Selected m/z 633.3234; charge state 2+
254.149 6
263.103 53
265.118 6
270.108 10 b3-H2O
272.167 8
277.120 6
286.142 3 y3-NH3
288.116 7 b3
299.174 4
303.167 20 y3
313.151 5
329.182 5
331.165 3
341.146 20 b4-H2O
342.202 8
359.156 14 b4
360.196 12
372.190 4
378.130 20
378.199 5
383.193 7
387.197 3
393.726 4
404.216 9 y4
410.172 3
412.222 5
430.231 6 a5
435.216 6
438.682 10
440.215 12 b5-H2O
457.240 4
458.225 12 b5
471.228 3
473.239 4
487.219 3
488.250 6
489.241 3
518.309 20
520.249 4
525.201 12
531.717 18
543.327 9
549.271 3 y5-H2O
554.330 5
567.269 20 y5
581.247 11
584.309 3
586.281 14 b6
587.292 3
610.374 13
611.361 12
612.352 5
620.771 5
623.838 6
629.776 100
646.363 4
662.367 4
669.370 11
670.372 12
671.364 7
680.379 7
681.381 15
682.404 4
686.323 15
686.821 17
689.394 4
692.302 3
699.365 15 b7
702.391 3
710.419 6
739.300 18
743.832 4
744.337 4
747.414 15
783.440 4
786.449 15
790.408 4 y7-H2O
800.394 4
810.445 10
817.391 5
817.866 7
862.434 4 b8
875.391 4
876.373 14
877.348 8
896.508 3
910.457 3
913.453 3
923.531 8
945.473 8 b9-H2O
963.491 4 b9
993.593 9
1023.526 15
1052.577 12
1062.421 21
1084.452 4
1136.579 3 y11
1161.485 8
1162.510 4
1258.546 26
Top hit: ESAAVQIYTLGN
Certainty: 99%
Modifications: none | Calculated mass: 1264.6299 Da | Explained intensity: 20% | Bonds covered: 8 of 11 | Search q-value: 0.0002 | Protein: Tetratricopeptide repeat protein (MXAN_3218, Q1D7F6) | Precursor neutral mass: 1264.632 Da | Specificity: one end was not made by the enzyme

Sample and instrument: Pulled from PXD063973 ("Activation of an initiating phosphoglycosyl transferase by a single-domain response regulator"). Origin (species): Myxococcus xanthus DK 1622. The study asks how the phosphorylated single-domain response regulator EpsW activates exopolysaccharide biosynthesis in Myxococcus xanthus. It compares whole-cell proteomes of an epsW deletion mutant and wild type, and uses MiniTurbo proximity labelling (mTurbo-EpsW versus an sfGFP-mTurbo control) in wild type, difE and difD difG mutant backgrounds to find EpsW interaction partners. The digest was prepared with trypsin. MS2 spectra: HCD, acquired on Orbitrap Exploris 480.